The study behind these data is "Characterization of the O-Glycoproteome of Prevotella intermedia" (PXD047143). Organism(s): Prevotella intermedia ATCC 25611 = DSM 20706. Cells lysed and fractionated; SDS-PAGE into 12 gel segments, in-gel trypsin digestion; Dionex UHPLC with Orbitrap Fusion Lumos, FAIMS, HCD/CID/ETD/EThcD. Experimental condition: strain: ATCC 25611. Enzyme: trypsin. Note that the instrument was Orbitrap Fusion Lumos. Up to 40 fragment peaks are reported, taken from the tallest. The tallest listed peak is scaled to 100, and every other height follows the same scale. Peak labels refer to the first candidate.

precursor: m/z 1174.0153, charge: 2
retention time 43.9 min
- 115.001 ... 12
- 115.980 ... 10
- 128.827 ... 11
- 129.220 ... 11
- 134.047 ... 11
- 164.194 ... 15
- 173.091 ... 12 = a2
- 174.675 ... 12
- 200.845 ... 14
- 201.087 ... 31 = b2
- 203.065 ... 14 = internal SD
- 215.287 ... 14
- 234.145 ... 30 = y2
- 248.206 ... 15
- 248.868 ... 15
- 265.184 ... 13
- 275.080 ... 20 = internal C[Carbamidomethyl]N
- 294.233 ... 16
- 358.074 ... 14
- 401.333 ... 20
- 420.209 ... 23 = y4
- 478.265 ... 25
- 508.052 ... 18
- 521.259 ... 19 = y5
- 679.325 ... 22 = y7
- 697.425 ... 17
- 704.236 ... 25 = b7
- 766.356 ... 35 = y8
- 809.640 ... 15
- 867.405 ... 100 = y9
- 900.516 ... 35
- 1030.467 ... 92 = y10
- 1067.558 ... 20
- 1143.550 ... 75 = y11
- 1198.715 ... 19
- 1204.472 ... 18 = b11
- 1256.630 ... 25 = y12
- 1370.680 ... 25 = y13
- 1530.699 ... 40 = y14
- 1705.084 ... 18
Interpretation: AEASDDDIC[Carbamidomethyl]NILYTSGTTGESK
ID confidence: confident
Molecular formula: C95H151N25O42S
Calculated mass: 2346.0169 Da
Precursor error: -0.4 ppm
Matched intensity: 62%
Cleavages seen: 13 of 21
Precursor neutral mass: 2346.016 Da
Cleavage: one end was not made by the enzyme
Stretches of unproven order: A1-E2, A3-D7, G16-T17, G19-E20, S21-K22